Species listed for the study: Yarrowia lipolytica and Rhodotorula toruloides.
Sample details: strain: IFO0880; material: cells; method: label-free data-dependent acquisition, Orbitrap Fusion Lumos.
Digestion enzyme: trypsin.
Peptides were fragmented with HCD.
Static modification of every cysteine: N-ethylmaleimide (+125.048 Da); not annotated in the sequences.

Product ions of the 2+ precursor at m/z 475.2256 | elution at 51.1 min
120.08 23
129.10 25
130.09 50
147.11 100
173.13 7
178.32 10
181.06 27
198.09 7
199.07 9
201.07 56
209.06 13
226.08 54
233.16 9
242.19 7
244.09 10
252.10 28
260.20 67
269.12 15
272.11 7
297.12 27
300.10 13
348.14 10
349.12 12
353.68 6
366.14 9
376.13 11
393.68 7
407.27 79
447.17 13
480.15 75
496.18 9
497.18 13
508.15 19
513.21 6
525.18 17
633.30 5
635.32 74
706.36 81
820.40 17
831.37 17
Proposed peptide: ENACFLK
Reliability: 99%
Next best: none
Modified residues: only the fixed ones; Elemental formula: C42H64N10O13S; Monoisotopic mass: 948.4375 Da; Mass error: -0.9 ppm; Explained intensity: 66%; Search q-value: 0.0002; Observed mass: 948.437 Da
Peak identities:
147.11,y1
260.20,y2
407.27,y3
635.32,y4
706.36,y5
353.68,y5(2+)
820.40,y6
244.09,b2
129.10,y1-18
130.09,y1-17
242.19,y2-18
226.08,b2-18
297.12,b3-18
525.18,b4-18
272.11,int. AC-28
300.10,int. AC
348.14,int. CF-28
376.13,int. CF
447.17,int. ACF
120.08,imm. F